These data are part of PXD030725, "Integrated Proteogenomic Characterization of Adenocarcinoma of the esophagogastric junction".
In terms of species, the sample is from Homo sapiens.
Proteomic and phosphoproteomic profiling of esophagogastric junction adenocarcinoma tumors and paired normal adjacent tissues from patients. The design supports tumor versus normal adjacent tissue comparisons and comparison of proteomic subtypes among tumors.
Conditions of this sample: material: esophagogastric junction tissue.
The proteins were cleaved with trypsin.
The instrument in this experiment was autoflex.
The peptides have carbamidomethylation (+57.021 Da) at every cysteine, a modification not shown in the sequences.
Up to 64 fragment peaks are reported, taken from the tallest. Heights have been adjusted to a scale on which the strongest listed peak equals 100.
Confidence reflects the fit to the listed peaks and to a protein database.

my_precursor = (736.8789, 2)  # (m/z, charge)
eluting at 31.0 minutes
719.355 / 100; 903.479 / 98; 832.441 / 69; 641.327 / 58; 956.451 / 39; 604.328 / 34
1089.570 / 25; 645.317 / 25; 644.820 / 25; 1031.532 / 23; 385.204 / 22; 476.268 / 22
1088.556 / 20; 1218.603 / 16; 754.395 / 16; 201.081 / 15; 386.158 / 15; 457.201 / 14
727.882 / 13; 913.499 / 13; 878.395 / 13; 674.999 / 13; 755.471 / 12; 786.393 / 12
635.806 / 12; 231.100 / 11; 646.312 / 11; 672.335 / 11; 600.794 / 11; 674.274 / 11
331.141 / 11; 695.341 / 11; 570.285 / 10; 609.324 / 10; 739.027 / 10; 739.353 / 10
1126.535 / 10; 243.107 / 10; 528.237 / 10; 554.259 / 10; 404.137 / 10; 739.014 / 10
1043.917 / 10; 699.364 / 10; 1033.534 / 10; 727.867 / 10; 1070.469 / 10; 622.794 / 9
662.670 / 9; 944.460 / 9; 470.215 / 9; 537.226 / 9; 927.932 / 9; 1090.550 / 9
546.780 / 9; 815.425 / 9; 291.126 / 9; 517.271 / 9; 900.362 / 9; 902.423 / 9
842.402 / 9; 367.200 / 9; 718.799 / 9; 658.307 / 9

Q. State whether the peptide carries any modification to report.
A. No reportable modification.

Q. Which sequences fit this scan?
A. LAAEGQAIDGAELSK - 0.99

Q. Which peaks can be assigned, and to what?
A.
367.200: b4-H2O
385.204: b4
476.268: y4
570.285: b6
600.794: y12-NH3++
604.328: y6
635.806: y13-H2O++
641.327: b7
644.820: y13++
645.317: y13++ M+1
719.355: y7
727.882: parent-H2O++
754.395: b8
815.425: y8-NH3
832.441: y8
903.479: y9
1031.532: y10
1088.556: y11
1126.535: b12

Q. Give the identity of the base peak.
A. You are looking at y7 at m/z 719.355, which corresponds to the last 7 residues (DGAELSK), charge 1+.

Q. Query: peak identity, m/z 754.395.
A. The peak at m/z 754.395 comes from b8, that is, the first 8 residues (LAAEGQAI), charge 1+.